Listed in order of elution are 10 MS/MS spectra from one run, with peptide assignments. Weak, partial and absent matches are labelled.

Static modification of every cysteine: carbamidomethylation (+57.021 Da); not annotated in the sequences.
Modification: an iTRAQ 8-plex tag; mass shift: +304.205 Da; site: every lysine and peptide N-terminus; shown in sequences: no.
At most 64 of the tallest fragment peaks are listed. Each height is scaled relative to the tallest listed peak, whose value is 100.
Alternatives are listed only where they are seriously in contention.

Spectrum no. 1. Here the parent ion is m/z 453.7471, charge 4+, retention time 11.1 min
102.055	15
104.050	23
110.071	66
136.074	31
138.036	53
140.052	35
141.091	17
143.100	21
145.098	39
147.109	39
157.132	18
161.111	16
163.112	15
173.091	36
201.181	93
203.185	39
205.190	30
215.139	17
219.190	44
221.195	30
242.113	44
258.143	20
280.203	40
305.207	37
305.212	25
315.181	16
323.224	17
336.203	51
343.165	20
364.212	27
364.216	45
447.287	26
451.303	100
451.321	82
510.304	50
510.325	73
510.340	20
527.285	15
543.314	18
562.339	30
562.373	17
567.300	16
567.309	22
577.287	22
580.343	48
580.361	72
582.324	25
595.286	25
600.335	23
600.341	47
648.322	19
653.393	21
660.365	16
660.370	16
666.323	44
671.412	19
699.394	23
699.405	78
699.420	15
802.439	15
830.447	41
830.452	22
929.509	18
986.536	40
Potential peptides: {"HTGVMVGMDQ[+0.9840]K": "fair", "HTGVMVGMDQK at M+1": "speculative"}
Deamidation and a 13C precursor both add about 1 Da.
Peak identities (top candidate):
- 451.321: y_1
- 699.405: b_4
- 580.361: y_2
- 110.071: Imm-H
- 600.341: b_3
- 986.536: b_7
- 582.324: b_3-H2O
- 305.212: tag ion
- 104.050: Imm-M
- 830.452: b_5
- 258.143: internal TGV
- 671.412: a_4
- 543.314: b_2
- 929.509: b_6

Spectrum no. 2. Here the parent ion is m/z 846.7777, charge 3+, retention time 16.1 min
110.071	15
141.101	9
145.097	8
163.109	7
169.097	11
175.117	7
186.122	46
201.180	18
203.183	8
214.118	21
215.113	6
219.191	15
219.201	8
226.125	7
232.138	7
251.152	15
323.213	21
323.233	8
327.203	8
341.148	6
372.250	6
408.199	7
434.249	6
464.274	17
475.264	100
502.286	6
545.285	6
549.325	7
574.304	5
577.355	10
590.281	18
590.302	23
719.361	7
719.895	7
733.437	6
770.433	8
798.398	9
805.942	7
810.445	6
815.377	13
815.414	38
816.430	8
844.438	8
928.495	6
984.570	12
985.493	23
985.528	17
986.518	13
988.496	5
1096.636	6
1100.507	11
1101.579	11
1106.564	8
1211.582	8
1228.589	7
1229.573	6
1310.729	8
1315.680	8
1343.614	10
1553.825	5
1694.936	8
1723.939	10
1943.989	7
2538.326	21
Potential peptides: {"NVLHLTNVDQN[+0.9840]GLPQN[+0.9840]GSVGR": "firm"}
Peak identities:
- 475.264: y_5
- 815.414: y_8
- 985.493: y_10
- 590.281: y_6
- 110.071: Imm-H
- 1723.939: b_13
- 1343.614: y_13
- 1310.729: b_9
- 1211.582: y_12-NH3
- 1228.589: y_12
- 175.117: y_1
- 232.138: y_2
- 408.199: y_8(2+)
- 719.895: b_10(2+)
- 215.113: y_2-NH3
- 1096.636: b_7
- 928.495: y_9
- 1553.825: b_11

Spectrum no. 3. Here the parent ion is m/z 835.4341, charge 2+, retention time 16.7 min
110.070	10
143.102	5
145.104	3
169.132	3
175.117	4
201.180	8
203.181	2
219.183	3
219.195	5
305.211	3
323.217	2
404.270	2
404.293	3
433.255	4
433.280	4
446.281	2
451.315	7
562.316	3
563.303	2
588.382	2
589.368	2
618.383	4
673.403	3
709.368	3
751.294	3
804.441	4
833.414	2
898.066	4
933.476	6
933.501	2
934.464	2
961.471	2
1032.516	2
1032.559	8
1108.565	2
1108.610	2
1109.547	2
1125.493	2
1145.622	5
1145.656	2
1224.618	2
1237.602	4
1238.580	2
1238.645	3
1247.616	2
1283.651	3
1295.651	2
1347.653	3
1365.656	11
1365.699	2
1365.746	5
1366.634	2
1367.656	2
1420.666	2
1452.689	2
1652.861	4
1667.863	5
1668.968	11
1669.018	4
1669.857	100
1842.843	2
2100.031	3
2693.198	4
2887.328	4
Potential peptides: {"QEFQCAGVALSR": "good"}
Peak identities:
- 1237.602: y_11
- 433.280: b_1
- 175.117: y_1
- 673.403: y_7
- 562.316: b_2
- 1108.565: y_10
- 1295.651: b_9
- 1224.618: b_8
- 961.471: y_9
- 833.414: y_8

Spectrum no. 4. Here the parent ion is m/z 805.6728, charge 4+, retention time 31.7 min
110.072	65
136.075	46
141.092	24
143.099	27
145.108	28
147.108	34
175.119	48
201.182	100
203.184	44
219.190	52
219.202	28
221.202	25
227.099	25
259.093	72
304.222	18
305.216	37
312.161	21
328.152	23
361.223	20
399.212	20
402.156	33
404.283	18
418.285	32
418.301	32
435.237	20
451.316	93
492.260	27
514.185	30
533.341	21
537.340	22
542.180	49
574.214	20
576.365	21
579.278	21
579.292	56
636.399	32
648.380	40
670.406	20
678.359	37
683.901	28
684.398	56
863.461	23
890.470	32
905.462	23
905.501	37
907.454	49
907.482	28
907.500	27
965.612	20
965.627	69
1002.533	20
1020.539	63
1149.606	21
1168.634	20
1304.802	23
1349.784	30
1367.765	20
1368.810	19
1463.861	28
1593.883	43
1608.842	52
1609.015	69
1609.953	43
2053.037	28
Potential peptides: {"KLDVSSEPETNNEFLTQVSMVSR at M+1": "tentative", "KLDVSSEPETN[+0.9840]NEFLTQVSMVSR": "speculative", "KLDVSSEPETNN[+0.9840]EFLTQVSMVSR": "speculative"}
Peak identities (top candidate):
- 965.627: b_3
- 1020.539: y_9
- 579.292: y_5
- 684.398: b_7(2+)
- 907.454: y_8
- 175.119: y_1
- 1593.883: b_9
- 678.359: y_6
- 1349.784: b_7-H2O
- 492.260: y_4
- 328.152: internal PET
- 576.365: b_5(2+)
- 1149.606: y_10-H2O
- 361.223: y_3
- 1002.533: y_9-H2O

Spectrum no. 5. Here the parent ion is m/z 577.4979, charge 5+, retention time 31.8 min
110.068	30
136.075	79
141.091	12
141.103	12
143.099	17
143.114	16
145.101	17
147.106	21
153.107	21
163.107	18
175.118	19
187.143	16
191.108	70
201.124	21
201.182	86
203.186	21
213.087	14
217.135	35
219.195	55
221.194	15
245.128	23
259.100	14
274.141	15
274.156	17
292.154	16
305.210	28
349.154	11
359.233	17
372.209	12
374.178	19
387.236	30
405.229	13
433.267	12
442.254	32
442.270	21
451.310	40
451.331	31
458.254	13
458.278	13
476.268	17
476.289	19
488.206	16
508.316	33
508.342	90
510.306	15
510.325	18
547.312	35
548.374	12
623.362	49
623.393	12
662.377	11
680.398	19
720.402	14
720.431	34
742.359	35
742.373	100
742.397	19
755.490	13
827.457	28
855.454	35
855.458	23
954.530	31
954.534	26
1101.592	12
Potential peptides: {"HAGGDIVFGSGSPFENVDLGN[+0.9840]GK": "good"}
Peak identities:
- 742.373: b_5
- 508.342: y_2
- 623.362: y_3
- 451.310: y_1
- 954.530: b_7
- 305.210: tag ion
- 855.458: b_6
- 442.270: b_1
- 1101.592: b_8
- 662.377: y_4-H2O

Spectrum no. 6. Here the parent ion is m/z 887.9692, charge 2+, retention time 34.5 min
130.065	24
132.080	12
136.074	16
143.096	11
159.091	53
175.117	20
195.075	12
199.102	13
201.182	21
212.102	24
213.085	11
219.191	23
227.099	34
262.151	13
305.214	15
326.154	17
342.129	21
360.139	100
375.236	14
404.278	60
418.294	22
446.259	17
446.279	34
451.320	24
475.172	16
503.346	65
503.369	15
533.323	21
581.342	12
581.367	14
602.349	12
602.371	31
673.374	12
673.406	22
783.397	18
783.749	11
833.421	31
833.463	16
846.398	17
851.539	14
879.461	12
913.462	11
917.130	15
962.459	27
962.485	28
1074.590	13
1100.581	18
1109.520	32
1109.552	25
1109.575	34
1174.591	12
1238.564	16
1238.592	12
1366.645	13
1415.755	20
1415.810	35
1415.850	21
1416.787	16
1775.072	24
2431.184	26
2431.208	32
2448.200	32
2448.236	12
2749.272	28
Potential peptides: {"VVPSGTAASLLDPED": "fair"}
Peak identities:
- 360.139: y_3
- 503.346: b_2
- 404.278: b_1
- 1415.810: b_12
- 342.129: y_3-H2O
- 475.172: y_4
- 305.214: tag ion
- 1074.590: b_9
- 879.461: parent-NH3(2+)

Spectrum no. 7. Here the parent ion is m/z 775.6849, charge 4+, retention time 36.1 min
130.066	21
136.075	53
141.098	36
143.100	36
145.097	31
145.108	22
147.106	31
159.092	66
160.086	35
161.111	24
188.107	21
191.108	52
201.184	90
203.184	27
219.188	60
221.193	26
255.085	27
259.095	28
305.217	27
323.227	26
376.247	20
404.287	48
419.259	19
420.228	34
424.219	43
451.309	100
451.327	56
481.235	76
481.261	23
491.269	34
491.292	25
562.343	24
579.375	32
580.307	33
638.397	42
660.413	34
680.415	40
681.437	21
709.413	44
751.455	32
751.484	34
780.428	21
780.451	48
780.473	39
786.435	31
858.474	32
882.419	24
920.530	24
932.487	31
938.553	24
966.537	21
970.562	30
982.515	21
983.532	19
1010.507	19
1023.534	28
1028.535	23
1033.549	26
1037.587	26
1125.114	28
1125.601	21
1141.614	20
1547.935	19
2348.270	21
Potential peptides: {"VYAAAWAPNIGRPYETIAVATQK at M+1": "fair", "VYAAAWAPN[+0.9840]IGRPYETIAVATQK": "speculative"}
Deamidation and a 13C precursor both add about 1 Da.
Peak identities (top candidate):
- 159.092: Imm-W
- 451.327: y_1
- 136.075: Imm-Y
- 780.451: b_5
- 404.287: b_1
- 709.413: b_4
- 680.415: y_3
- 579.375: y_2
- 751.455: y_4
- 1125.114: b_18(2+)
- 1037.587: b_7
- 562.343: y_2-NH3
- 2348.270: b_19
- 982.515: b_15(2+)
- 966.537: b_6

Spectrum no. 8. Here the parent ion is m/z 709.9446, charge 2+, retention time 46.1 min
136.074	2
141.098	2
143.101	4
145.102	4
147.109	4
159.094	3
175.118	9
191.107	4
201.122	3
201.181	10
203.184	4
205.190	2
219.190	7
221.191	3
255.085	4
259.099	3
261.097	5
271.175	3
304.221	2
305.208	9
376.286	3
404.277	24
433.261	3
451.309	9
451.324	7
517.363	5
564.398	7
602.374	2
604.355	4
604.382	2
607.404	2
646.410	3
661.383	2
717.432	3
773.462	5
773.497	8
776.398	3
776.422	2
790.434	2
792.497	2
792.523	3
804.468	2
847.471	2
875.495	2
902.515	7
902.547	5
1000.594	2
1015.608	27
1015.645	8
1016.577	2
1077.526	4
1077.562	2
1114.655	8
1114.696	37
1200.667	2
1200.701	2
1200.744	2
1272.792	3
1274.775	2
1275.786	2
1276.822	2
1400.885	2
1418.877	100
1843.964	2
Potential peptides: {"VLEATSLLLR": "tentative", "VLNHHIILR": "speculative", "LVEATSLLLR": "speculative"}
Peak identities (top candidate):
- 1418.877: parent
- 1015.608: y_9
- 404.277: b_1
- 175.118: y_1
- 773.497: y_7
- 902.515: y_8
- 517.363: b_2
- 646.410: b_3
- 376.286: a_1
- 271.175: y_2-NH3
- 717.432: b_4
- 1000.594: b_7-H2O

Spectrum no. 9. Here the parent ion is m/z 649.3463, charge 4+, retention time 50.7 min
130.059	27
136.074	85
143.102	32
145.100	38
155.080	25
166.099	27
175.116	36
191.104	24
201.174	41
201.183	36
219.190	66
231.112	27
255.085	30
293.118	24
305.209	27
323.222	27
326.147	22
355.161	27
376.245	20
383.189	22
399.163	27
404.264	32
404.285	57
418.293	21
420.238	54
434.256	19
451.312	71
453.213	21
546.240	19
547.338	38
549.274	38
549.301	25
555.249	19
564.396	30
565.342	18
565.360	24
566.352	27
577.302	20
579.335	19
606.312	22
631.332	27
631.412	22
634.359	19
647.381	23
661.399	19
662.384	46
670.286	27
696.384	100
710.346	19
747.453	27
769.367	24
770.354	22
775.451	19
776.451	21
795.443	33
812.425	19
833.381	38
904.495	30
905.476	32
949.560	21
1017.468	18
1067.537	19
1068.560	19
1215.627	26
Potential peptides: {"DELLEYFPEQAEFLNK at M+1": "fair"}
Peak identities:
- 136.074: Imm-Y
- 451.312: y_1
- 420.238: b_1
- 549.274: b_2
- 904.495: b_5
- 747.453: a_4
- 565.360: y_2
- 776.451: b_4 13C
- 775.451: b_4
- 1067.537: b_6
- 634.359: a_3

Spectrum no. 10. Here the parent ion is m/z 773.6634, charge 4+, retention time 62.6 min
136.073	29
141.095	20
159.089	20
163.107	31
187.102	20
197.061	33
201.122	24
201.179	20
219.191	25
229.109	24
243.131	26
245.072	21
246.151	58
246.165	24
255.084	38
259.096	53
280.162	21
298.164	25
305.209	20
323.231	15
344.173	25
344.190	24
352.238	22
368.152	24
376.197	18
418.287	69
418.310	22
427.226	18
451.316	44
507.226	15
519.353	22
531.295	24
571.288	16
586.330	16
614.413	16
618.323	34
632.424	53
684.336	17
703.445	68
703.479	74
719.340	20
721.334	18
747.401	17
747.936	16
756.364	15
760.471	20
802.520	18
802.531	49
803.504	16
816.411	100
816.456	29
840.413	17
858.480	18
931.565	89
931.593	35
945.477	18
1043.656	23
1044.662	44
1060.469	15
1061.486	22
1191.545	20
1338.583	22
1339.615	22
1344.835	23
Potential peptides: {"LTIAIELVAN[+0.9840]PSIIFMDEPTSGLDAR": "speculative", "LTIAIELVANPSIIFMDEPTSGLDAR at M+1": "speculative"}
Deamidation and a 13C precursor both add about 1 Da.
Peak identities (top candidate):
- 816.411: y_8
- 703.479: b_4
- 246.151: y_2
- 632.424: b_3
- 618.323: y_6
- 531.295: y_5
- 1338.583: y_12
- 519.353: b_2
- 1191.545: y_11
- 945.477: y_9
- 614.413: b_3-H2O

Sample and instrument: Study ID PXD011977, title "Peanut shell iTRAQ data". Organism(s): Arachis hypogaea. Experimental condition: run type: fraction series; material: shell; extract: high-pH reversed-phase peptide fraction; itraq channels: mixed treatment conditions. Protein cleavage by trypsin. The data come from TripleTOF 5600.